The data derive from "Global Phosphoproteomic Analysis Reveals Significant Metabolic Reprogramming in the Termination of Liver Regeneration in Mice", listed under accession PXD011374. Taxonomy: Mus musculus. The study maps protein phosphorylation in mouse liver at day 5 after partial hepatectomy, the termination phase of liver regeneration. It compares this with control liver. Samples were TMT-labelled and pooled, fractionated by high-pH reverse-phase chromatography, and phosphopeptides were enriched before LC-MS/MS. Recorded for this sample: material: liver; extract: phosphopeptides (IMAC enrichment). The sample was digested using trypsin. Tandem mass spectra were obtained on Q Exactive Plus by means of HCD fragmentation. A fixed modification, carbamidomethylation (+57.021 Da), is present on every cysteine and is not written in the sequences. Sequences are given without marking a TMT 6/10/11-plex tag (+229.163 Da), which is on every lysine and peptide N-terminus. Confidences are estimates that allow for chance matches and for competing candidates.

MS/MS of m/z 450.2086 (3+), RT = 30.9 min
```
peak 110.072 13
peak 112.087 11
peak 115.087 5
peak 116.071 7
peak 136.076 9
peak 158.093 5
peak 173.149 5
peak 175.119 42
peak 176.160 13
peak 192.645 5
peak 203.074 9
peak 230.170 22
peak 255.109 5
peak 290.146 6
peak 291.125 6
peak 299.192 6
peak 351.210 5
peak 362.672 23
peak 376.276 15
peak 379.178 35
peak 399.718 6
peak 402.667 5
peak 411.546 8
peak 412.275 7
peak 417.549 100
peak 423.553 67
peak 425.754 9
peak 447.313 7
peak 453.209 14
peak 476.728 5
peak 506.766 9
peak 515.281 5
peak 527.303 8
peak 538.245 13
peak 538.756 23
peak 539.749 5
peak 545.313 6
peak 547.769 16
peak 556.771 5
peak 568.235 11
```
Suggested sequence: S(ph)IDRDYDR [confident, 99%]
Modified residues: phosphorylation on S1
Chemical formula: C50[13C]4H87N15[15N]O22P
Error: +1.2 ppm
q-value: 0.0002
Protein match: Tight junction protein 2 (Tjp2, Q9Z0U1)
Protein positions: 213-220
Neutral mass: 1347.604 Da
Matched peaks:
```
peak 110.072 13 ?
peak 112.087 11 R-NH3 immonium
peak 115.087 5 ?
peak 116.071 7 ?
peak 136.076 9 Y immonium
peak 158.093 5 y1-NH3
peak 173.149 5 ?
peak 175.119 42 y1
peak 176.160 13 ?
peak 192.645 5 ?
peak 203.074 9 ?
peak 230.170 22 intact tag
peak 255.109 5 ?
peak 290.146 6 y2
peak 291.125 6 ?
peak 299.192 6 ?
peak 351.210 5 ?
peak 362.672 23 y5 2+
peak 376.276 15 ?
peak 379.178 35 ?
peak 399.718 6 b5-H3PO4 2+
peak 402.667 5 ?
peak 411.546 8 ?
peak 412.275 7 b2-H3PO4
peak 417.549 100 precursor-H3PO4 3+
peak 423.553 67 ?
peak 425.754 9 ?
peak 447.313 7 ?
peak 453.209 14 y3
peak 476.728 5 y7 2+
peak 506.766 9 ?
peak 515.281 5 ?
peak 527.303 8 b3-H3PO4
peak 538.245 13 ?
peak 538.756 23 ?
peak 539.749 5 ?
peak 545.313 6 ?
peak 547.769 16 ?
peak 556.771 5 ?
peak 568.235 11 y4
```